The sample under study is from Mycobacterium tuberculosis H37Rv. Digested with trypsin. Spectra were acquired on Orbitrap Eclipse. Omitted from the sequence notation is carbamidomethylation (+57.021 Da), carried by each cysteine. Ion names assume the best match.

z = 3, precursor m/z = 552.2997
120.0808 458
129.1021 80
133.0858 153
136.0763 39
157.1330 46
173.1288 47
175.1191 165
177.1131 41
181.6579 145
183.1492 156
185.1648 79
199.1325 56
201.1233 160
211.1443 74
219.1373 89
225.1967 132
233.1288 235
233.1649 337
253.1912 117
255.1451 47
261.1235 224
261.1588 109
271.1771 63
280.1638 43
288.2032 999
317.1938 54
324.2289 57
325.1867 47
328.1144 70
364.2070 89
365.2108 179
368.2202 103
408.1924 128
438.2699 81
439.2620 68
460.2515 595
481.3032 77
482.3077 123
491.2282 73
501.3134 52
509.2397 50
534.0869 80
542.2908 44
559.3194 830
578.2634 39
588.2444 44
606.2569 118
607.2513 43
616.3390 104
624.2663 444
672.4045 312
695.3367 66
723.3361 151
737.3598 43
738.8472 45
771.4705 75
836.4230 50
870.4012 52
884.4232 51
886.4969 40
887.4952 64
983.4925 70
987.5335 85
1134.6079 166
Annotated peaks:
  175.1191 y(1)
  288.2032 y(2)
  460.2515 y(4)
  559.3194 y(5)
  280.1638 y(5)(2+)
  672.4045 y(6)
  771.4705 y(7)
  886.4969 y(8)
  987.5335 y(9)
  1134.6079 y(10)
  261.1588 b(2)
  884.4232 b(7)
  983.4925 b(8)
  271.1771 y(2)-NH3
  542.2908 y(5)-NH3
  233.1649 a(2)
  183.1492 int(LP-CO)
  211.1443 int(LP)
  233.1288 int(PY-CO)
  261.1235 int(PY)
  408.1924 int(PYF)
  509.2397 int(PYFT)
  624.2663 int(PYFTD)
  723.3361 int(PYFTDV)
  120.0808 F immonium
  136.0763 Y immonium
Proposed peptide: FLPYFTDVIVGDLR
Match confidence: confident
PTMs: none | Elemental formula: C80H119N17O21 | Monoisotopic mass: 1653.8766 Da | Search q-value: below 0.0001 | From protein: 2,3-bisphosphoglycerate-dependent phosphoglycerate mutase (gpmA, P9WIC9) | Position in protein: 160-173
Apparently also in the isolation window: DIPDDVLASLDAIAAR [z=3] - y(3) 317.1938, y(5) 501.3134, y(6) 616.3390, y(9) 887.4952